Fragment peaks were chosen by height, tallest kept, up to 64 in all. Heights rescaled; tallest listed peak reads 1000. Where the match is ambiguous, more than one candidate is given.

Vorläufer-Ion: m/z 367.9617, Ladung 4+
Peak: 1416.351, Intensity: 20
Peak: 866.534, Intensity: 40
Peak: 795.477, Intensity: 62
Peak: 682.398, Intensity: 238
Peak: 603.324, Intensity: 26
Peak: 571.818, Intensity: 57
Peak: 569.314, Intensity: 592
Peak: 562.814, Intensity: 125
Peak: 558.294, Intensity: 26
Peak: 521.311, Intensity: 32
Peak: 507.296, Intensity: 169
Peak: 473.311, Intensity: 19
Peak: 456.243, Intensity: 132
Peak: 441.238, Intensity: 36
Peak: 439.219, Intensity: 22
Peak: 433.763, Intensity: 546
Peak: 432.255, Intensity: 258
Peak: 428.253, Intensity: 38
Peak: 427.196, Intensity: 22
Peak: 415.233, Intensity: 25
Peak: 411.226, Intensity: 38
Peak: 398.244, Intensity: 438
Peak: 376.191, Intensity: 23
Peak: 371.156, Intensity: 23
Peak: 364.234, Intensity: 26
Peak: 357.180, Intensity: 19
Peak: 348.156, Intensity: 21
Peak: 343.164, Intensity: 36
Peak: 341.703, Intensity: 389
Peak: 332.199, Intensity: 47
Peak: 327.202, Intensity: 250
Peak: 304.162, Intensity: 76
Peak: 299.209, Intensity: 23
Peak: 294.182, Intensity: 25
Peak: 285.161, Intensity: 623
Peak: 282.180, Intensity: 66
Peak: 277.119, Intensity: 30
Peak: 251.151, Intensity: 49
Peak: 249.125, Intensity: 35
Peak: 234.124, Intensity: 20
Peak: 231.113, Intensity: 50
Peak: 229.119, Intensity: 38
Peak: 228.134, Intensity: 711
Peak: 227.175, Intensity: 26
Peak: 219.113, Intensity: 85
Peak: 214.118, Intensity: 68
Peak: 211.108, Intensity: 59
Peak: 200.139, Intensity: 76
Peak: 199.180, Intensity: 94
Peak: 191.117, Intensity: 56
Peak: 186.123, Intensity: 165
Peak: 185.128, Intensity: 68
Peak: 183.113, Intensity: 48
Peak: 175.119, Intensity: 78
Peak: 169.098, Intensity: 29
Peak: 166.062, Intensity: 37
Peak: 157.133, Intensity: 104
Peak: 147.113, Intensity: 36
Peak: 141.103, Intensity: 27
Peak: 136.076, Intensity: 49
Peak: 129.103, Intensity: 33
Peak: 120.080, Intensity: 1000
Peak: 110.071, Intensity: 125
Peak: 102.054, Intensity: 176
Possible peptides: {"LNVEFALIHKER": "99%"}
Modifications: none
Molecular formula: C67H109N19O18
Theoretical neutral mass: 1467.8198 Da
Explained intensity: 90%
Source protein: Ribose-phosphate pyrophosphokinase 2 (PRPS2, P11908)
Taxon: Homo sapiens
Measured neutral mass: 1467.818 Da
Order not fixed by the main ion series: L1-N2
Ions assigned: {"y1": 175.12, "y2": 304.16, "y3": 432.26, "y4": 569.31, "y4²⁺": 285.16, "y5": 682.40, "y5²⁺": 341.70, "y6": 795.48, "y6²⁺": 398.24, "y7²⁺": 433.76, "y8²⁺": 507.30, "y9²⁺": 571.82, "b2": 228.13, "b3": 327.20, "b4": 456.24, "y3-NH3": 415.23, "y9-H2O²⁺": 562.81, "b2-NH3": 211.11, "b4-NH3": 439.22, "a2": 200.14, "a3": 299.21, "internal-AL-CO": 157.13, "internal-AL": 185.13, "internal-NV-CO": 186.12, "internal-FA-CO": 191.12, "internal-LI-CO": 199.18, "internal-NV": 214.12, "internal-FA": 219.11, "internal-LI": 227.18, "internal-VE": 229.12, "internal-EF-CO": 249.13, "internal-IH": 251.15, "internal-EF": 277.12, "internal-FAL": 332.20, "internal-EFA": 348.16, "internal-LIH": 364.23, "Imm-E": 102.05, "Imm-H": 110.07, "Imm-F": 120.08}

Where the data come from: The material is from Homo sapiens. For digestion, trypsin was used. Fragmentation type: HCD.